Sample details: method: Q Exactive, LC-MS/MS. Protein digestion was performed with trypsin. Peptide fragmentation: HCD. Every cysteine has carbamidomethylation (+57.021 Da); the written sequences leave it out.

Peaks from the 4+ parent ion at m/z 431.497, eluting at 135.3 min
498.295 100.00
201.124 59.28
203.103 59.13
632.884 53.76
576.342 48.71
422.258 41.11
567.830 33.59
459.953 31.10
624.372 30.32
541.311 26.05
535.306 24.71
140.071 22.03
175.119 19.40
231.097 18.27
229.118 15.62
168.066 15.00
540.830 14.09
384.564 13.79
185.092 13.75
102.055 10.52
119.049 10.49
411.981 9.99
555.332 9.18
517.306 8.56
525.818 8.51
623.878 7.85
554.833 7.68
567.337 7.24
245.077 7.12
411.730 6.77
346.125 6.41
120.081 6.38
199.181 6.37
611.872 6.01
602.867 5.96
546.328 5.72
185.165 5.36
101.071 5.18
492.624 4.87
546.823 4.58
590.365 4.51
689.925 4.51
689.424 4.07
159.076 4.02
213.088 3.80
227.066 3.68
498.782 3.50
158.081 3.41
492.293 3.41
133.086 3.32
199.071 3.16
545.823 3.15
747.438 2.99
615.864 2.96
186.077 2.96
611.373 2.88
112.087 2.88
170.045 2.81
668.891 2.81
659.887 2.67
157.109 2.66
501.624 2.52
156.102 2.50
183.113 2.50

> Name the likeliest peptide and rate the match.
TEDIITAIRHLRER [99%]

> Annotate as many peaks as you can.
175.12,y(1)
525.82,y(8)++
576.34,y(9)++
384.56,y(9)+++
632.88,y(10)++
422.26,y(10)+++
689.42,y(11)++
459.95,y(11)+++
498.30,y(12)+++
541.31,y(13)+++
231.10,b(2)
346.13,b(3)
157.11,y(1)-H2O
555.33,y(4)-H2O
517.31,y(8)-NH3++
567.34,y(9)-H2O++
567.83,y(9)-NH3++
623.88,y(10)-H2O++
624.37,y(10)-NH3++
213.09,b(2)-H2O
203.10,a(2)
201.12,internal-DI-CO
227.07,internal-ED-H2O
229.12,internal-DI
245.08,internal-ED
102.06,imm E
112.09,imm R-NH3
689.93,y(11)++ isotope

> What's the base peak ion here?
You are looking at y(12)+++ at m/z 498.295, which corresponds to the last 12 residues (DIITAIRHLRER), charge 3+.

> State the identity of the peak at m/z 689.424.
The ion at m/z 689.424 is y(11)++, corresponding to the last 11 residues (IITAIRHLRER), charge 2+.